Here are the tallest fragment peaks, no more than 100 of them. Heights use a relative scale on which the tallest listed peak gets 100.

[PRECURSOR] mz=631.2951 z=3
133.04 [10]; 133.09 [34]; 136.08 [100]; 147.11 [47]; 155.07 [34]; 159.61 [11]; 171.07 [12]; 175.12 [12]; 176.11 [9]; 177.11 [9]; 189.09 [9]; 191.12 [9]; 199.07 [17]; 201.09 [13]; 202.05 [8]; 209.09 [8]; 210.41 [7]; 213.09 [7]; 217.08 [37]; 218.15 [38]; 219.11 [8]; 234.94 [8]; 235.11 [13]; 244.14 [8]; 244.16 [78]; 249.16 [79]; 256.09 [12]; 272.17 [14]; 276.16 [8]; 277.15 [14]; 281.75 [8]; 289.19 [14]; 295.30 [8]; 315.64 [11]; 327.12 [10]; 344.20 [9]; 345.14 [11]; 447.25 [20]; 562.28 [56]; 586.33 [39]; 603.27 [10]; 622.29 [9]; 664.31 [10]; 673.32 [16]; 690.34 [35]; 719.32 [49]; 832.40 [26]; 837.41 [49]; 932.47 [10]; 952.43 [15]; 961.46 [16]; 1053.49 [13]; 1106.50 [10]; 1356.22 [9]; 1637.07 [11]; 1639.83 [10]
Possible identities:
- LYGSEAFATDFQDSAAAK | very strong, 99%
Modified residues: none | Theoretical neutral mass: 1890.8636 Da | Share of listed intensity explained: 54% | Bond coverage: 10 of 17 | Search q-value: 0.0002 | Protein: Alpha-1-antichymotrypsin (SERPINA3, P01011) | Protein's organism: Homo sapiens | Observed mass: 1890.863 Da | Order taken from the database: L1-Y2, G3-A8, S14-A15
Assigned peaks: 147.11 y1 | 218.15 y2 | 289.19 y3 | 447.25 y5 | 562.28 y6 | 690.34 y7 | 837.41 y8 | 952.43 y9 | 1053.49 y10 | 277.15 b2 | 673.32 y7-NH3 | 1106.50 y11-H2O | 603.27 b6-H2O | 249.16 a2 | 189.09 internal SE-CO | 191.12 internal AF-CO | 199.07 internal SE-H2O | 201.09 internal EA | 217.08 internal SE | 219.11 internal AF | 345.14 internal GSEA | 136.08 imm(Y)

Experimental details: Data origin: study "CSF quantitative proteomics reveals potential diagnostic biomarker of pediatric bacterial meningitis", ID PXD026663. In terms of species, the sample is from Homo sapiens. Conditions of this sample: material: cerebrospinal fluid. Cleaved with trypsin. The mass spectrometer used for acquisition was Q Exactive. Multiply charged fragments may be listed at their singly charged m/z, since the data were charge-deconvoluted.